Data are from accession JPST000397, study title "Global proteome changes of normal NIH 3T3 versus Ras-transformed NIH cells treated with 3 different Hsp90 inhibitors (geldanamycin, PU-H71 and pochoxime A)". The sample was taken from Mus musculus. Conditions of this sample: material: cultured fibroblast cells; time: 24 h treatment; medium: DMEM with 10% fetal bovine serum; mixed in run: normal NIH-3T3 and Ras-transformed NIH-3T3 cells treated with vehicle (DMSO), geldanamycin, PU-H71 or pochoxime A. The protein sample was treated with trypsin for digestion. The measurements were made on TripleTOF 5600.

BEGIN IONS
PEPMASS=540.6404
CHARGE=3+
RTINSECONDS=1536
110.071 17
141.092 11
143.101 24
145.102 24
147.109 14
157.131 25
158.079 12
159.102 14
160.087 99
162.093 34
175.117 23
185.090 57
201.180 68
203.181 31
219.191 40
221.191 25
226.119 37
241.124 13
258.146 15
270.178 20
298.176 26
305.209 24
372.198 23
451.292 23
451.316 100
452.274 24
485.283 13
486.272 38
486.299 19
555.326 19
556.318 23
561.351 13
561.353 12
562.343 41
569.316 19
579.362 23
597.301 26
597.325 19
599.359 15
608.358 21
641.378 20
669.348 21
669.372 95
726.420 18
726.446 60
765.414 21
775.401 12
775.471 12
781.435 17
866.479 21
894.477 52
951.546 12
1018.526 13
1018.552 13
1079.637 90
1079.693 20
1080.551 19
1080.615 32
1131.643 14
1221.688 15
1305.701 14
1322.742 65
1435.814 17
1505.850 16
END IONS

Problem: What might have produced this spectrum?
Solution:
1. [+42.0106]-AALTRNPQFQK[+304.2054]: 99%

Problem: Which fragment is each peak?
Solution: 185.090 -> b2 | 270.178 -> a3 | 298.176 -> b3 | 305.209 -> cleaved tag | 372.198 -> int. TRN | 451.316 -> y1 | 485.283 -> int. LTRN | 555.326 -> b5 | 562.343 -> y2-NH3 | 669.372 -> b6 | 726.446 -> y3 | 866.479 -> a8 | 894.477 -> b8 | 951.546 -> y5 | 1221.688 -> y7 | 1305.701 -> y8-NH3 | 1322.742 -> y8 | 1435.814 -> y9

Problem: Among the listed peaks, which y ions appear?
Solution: y1, y3, y5, y7, y8 and y9.

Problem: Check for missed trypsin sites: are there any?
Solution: Missed cleavages: 1; C-terminal to R5.